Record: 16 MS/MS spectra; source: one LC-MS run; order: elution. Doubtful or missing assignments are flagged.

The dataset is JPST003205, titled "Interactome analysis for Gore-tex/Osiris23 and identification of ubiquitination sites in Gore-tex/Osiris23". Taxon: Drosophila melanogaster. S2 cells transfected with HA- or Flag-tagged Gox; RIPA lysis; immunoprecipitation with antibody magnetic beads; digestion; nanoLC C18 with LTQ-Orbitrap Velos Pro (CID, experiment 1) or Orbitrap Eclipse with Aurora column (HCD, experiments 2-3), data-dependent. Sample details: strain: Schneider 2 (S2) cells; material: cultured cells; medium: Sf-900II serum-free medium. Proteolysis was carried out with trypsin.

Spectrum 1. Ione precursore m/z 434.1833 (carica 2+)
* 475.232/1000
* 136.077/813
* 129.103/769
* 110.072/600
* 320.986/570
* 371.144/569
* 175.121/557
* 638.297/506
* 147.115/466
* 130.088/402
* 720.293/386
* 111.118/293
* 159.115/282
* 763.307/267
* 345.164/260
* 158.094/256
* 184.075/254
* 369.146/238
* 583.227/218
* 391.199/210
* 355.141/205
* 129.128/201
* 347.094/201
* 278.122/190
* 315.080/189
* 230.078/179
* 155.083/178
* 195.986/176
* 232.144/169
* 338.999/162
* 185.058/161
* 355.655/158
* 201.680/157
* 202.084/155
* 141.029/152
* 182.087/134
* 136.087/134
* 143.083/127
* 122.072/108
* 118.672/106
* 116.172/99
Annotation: {"y1": 175.121, "y2": 232.144, "y5": 475.232, "y6": 638.297, "b2": 230.078, "y1-NH3": 158.094, "a2": 202.084, "Imm-Y": 136.077}
Best match: NDYGGEGR, 60%
Precursor neutral mass: 866.352 Da

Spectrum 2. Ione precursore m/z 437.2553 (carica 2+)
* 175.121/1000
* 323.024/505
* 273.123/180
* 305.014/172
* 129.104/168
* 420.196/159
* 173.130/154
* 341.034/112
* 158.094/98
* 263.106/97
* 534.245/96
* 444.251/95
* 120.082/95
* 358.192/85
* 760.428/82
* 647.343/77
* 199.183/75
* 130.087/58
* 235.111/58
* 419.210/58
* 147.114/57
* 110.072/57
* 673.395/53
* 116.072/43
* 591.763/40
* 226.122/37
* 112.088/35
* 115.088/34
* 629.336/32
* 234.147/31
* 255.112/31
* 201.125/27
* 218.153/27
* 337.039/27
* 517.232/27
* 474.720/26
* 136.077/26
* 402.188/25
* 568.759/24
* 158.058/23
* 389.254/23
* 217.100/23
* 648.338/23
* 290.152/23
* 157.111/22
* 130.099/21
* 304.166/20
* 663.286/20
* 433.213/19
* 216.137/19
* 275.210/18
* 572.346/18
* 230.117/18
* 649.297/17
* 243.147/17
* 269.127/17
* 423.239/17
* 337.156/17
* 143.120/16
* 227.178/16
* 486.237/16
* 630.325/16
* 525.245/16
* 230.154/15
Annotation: -
Best match: no confident match
Precursor neutral mass: 872.496 Da

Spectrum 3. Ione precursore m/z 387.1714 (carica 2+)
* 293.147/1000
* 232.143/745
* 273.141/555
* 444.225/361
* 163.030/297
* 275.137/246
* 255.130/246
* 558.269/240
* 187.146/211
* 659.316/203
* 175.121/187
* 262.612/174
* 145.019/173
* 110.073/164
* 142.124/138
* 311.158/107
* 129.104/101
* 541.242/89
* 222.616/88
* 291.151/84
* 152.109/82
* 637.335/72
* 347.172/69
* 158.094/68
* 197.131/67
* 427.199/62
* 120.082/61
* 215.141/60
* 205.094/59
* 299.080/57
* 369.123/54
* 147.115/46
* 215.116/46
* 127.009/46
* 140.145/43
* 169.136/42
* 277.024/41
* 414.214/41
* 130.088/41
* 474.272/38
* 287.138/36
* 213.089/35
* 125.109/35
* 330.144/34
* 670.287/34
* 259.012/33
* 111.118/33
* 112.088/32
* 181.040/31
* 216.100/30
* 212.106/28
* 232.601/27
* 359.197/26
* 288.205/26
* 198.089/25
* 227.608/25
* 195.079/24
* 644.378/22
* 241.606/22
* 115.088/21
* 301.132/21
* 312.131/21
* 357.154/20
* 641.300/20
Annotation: -
Best match: not identified
Precursor neutral mass: 772.328 Da

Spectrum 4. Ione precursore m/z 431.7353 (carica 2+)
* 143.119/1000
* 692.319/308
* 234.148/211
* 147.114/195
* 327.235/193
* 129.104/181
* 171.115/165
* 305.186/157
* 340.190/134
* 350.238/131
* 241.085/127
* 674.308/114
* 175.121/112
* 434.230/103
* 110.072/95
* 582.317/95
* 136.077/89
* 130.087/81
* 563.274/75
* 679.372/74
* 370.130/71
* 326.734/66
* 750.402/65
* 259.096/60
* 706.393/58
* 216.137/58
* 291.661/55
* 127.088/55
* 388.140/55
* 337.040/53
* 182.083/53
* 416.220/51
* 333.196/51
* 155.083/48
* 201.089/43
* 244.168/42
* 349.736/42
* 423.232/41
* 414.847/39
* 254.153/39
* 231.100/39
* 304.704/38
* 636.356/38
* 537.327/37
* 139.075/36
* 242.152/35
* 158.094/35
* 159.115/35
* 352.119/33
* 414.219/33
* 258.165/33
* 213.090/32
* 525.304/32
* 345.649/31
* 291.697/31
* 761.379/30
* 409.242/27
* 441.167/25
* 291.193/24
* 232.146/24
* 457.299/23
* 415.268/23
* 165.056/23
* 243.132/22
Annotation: -
Best match: no peptide assigned
Precursor neutral mass: 861.456 Da

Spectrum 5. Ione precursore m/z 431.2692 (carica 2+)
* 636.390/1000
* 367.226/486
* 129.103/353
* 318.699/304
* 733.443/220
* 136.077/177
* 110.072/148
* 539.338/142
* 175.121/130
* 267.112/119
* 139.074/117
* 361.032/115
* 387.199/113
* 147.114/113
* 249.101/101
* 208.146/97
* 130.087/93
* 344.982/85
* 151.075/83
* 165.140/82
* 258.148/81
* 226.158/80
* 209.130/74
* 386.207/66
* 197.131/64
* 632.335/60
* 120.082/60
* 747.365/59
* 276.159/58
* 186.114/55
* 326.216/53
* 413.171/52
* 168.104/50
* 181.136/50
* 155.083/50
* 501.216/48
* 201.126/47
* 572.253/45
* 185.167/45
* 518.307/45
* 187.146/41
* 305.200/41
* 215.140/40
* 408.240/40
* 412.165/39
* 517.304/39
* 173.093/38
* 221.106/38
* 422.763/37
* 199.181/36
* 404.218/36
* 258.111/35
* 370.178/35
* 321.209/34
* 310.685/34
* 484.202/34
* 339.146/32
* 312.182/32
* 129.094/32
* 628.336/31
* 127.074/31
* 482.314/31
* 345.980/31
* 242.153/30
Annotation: {"y1": 175.121, "y5": 636.390, "y5(2+)": 318.699, "y6": 733.443, "y6(2+)": 367.226, "b2": 226.158, "b2-H2O": 208.146, "b2-NH3": 209.130, "prec-NH3(2+)": 422.763, "Imm-Y": 136.077}
Best match: KPKYIGR, 30%
Precursor neutral mass: 860.524 Da

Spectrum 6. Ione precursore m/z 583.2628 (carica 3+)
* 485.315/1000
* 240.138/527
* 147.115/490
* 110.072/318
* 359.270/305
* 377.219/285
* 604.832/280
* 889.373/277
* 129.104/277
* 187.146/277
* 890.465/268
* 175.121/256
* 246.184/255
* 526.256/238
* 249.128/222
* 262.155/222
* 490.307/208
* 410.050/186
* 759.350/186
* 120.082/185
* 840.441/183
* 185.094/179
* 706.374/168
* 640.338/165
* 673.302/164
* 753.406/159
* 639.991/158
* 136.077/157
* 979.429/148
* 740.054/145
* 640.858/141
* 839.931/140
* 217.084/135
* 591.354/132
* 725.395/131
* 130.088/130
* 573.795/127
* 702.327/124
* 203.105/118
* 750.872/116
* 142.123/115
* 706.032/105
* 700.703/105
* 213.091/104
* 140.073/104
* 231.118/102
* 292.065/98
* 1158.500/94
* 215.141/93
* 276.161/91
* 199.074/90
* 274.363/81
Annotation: {"y1": 175.121, "y3": 377.219, "y4": 490.307, "y5": 591.354, "y6": 706.374, "y14(2+)": 759.350, "b2-H2O": 213.091, "a2": 203.105, "Imm-H": 110.072}
Best match: ETDGNSHSDVDTLTTR, 90%
Precursor neutral mass: 1746.767 Da

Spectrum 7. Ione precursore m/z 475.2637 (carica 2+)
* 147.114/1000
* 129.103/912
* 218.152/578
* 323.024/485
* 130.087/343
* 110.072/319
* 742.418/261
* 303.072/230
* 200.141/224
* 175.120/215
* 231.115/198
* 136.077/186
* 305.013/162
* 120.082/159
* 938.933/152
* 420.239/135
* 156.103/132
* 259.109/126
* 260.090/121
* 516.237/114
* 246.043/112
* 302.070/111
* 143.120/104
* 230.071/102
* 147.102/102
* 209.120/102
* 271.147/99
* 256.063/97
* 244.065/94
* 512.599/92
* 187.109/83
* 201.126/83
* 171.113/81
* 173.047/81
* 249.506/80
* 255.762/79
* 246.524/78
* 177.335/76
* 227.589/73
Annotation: -
Best match: no confident match
Precursor neutral mass: 948.513 Da

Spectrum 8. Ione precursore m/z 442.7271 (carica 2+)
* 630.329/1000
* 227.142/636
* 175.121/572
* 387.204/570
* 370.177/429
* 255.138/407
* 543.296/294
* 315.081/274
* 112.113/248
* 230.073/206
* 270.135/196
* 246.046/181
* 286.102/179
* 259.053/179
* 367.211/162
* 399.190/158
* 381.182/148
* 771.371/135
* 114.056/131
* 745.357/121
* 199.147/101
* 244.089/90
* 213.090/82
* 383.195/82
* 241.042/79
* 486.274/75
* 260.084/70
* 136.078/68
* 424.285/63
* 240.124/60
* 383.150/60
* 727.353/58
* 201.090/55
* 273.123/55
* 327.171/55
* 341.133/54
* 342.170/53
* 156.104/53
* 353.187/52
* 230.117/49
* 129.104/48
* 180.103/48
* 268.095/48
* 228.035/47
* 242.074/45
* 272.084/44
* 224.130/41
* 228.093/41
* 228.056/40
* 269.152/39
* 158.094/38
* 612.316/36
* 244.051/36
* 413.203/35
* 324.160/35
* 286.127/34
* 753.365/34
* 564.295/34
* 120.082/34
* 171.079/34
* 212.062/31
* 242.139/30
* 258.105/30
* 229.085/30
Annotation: -
Best match: unknown
Precursor neutral mass: 883.440 Da

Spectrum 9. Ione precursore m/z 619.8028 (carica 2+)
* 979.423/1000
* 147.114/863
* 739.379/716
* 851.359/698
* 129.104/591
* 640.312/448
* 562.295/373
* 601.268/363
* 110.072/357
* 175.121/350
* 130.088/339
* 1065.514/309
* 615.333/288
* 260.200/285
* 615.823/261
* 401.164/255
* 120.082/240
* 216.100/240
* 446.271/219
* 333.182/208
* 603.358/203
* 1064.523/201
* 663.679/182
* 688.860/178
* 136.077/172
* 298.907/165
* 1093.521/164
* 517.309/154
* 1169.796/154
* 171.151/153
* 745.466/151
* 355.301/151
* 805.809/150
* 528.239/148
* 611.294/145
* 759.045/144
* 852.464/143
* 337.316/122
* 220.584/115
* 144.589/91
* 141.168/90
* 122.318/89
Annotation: -
Best match: unidentified
Precursor neutral mass: 1237.591 Da

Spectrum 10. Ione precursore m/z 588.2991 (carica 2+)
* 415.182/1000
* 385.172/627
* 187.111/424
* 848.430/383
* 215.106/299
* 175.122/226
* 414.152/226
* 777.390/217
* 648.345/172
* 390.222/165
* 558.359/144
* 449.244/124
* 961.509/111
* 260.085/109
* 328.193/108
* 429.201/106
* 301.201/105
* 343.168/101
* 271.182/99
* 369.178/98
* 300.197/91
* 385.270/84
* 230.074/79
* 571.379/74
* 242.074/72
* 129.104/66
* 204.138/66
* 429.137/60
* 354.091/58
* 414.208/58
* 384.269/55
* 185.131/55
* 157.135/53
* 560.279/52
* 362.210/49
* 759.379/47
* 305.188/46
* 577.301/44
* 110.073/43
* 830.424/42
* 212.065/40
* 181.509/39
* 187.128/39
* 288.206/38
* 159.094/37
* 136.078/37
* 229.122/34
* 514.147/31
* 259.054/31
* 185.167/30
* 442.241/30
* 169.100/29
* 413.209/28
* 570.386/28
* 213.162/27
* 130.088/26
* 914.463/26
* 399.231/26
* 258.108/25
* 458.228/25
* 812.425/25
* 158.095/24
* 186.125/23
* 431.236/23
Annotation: -
Best match: no peptide assigned
Precursor neutral mass: 1174.584 Da

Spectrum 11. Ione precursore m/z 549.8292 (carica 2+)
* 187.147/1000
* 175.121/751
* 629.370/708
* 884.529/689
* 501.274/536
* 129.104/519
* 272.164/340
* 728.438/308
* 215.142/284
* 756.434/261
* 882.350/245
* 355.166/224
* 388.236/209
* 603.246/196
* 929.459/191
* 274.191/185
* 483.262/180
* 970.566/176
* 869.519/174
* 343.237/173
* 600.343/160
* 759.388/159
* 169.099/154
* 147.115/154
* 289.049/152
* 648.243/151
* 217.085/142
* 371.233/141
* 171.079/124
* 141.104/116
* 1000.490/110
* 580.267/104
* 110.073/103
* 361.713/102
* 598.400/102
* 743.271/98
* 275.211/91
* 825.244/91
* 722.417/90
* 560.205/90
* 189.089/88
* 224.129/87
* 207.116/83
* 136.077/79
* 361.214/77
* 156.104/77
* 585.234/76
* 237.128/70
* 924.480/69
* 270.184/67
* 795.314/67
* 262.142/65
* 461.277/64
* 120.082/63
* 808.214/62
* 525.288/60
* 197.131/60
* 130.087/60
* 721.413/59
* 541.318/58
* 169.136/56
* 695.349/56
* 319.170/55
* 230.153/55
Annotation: -
Best match: no confident match
Precursor neutral mass: 1097.644 Da

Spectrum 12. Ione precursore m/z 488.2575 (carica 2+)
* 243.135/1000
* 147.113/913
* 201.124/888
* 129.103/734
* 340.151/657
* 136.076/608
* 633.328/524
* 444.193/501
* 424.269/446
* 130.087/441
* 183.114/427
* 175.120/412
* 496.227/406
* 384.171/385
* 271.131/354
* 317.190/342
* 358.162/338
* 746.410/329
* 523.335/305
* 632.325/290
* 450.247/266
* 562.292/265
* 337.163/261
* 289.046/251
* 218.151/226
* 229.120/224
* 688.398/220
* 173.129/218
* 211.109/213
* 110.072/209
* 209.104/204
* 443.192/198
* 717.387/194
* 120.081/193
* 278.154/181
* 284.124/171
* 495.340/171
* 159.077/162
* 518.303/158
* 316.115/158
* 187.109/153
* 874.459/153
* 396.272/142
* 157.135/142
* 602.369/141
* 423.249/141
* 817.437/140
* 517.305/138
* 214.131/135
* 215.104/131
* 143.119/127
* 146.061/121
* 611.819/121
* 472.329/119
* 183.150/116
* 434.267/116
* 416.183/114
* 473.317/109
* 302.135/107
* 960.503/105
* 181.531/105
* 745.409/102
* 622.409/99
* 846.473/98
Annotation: -
Best match: not identified
Precursor neutral mass: 974.500 Da

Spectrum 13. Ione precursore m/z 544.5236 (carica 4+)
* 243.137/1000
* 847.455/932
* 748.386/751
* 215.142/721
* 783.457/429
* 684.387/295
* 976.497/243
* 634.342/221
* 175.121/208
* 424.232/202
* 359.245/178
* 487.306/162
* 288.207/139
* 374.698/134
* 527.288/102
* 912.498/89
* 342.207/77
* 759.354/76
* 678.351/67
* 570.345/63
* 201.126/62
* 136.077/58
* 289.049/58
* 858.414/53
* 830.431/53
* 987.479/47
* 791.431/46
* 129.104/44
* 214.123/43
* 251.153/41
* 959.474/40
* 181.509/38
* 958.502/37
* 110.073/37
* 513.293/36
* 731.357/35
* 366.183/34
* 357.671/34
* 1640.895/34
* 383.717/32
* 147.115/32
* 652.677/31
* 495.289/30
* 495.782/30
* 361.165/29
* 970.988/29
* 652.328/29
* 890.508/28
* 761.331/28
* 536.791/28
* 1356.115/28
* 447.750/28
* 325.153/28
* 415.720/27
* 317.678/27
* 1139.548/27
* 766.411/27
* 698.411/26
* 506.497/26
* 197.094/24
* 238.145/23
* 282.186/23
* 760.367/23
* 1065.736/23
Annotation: -
Best match: no confident match
Precursor neutral mass: 2174.065 Da

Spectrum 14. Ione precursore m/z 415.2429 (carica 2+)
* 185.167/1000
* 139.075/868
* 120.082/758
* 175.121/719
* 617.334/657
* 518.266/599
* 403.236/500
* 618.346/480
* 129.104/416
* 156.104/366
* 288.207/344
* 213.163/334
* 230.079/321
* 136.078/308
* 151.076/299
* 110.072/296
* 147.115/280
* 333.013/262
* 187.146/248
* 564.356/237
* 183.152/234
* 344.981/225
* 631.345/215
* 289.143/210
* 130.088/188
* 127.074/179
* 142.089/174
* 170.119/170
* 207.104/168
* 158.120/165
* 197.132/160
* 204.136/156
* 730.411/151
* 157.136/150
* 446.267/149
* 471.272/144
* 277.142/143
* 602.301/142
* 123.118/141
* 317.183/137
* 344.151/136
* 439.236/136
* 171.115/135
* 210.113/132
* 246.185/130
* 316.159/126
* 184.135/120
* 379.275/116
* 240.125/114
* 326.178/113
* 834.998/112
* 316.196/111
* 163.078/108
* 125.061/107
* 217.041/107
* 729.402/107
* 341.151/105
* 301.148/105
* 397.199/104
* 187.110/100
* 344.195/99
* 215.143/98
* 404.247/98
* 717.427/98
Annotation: {"y1": 175.121, "y3": 403.236, "y4": 518.266, "y5": 617.334, "b2": 213.163, "a2": 185.167, "DVE internal": 344.151}
Best match: VLVDVER, 85%
Precursor neutral mass: 828.471 Da

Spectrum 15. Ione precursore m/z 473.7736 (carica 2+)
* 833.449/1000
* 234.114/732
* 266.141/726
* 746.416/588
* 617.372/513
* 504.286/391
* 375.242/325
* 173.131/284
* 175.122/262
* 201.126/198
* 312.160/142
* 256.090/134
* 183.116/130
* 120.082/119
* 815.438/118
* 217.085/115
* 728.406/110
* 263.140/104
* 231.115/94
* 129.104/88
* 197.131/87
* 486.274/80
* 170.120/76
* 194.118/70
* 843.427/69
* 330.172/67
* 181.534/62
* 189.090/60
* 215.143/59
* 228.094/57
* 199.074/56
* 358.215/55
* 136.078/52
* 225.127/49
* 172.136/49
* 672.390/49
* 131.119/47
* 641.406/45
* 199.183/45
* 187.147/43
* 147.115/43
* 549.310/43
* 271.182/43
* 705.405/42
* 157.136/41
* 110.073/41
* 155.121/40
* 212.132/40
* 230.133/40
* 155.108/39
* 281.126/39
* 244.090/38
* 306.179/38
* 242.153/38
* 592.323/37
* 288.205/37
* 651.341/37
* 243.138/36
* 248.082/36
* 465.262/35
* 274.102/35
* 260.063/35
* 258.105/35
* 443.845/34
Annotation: -
Best match: unassigned
Precursor neutral mass: 945.533 Da

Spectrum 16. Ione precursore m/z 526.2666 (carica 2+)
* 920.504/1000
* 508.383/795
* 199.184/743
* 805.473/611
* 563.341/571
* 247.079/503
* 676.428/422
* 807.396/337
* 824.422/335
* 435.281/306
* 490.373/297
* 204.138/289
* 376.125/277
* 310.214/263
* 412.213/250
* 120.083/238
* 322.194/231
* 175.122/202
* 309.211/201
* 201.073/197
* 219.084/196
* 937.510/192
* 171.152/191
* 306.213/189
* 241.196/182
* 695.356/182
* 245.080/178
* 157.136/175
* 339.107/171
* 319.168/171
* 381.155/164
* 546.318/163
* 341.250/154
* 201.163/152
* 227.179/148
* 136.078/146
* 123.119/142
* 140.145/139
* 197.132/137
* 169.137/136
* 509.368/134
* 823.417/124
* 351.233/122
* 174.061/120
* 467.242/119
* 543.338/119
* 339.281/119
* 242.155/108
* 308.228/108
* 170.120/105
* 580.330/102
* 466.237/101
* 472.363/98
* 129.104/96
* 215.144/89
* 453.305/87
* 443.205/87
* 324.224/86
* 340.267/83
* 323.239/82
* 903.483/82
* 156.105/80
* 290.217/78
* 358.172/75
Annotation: -
Best match: no confident match
Precursor neutral mass: 1050.519 Da